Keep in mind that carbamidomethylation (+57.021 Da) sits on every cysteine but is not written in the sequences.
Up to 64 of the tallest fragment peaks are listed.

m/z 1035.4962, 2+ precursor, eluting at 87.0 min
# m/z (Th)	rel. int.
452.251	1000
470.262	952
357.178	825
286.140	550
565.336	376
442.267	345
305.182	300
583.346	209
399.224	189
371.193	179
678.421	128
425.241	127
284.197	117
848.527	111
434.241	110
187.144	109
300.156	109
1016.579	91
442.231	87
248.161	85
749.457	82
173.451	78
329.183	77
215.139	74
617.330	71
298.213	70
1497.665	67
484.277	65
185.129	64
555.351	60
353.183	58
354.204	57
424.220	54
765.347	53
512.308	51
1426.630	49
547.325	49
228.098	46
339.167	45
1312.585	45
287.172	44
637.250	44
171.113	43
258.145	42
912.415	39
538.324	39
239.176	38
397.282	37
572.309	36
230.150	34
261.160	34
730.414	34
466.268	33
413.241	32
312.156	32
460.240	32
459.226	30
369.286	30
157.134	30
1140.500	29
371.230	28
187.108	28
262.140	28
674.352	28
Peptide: TLSSAIANATNNFKMDEDK
Estimated probability: 90%
Mods: none | Calculated monoisotopic mass: 2068.9735 Da | Mass error: +2.1 ppm | Intensity explained: 10% | Bonds covered: 10 of 18 | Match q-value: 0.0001 | Measured neutral mass: 2068.978 Da | Stretches of unproven order: T1-L2, S3-A5, A9-T10, M15-E17, D18-K19
Peak annotations:
187.144 a2
215.139 b2
262.140 y2
371.193 b4-H2O
442.231 b5-H2O
460.240 b5
637.250 y5
765.347 y6
912.415 y7
1140.500 y9
1312.585 y11
1426.630 y12
1497.665 y13

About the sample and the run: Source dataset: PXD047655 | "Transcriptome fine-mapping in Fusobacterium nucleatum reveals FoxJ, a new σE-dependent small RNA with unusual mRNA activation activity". This one is from Fusobacterium nucleatum subsp. nucleatum ATCC 23726. The sample: strain: ATCC 23726; material: cells; genome: NZ_CP028109.1. The proteins had been digested by trypsin. Instrument = Orbitrap Fusion; fragmentation = HCD.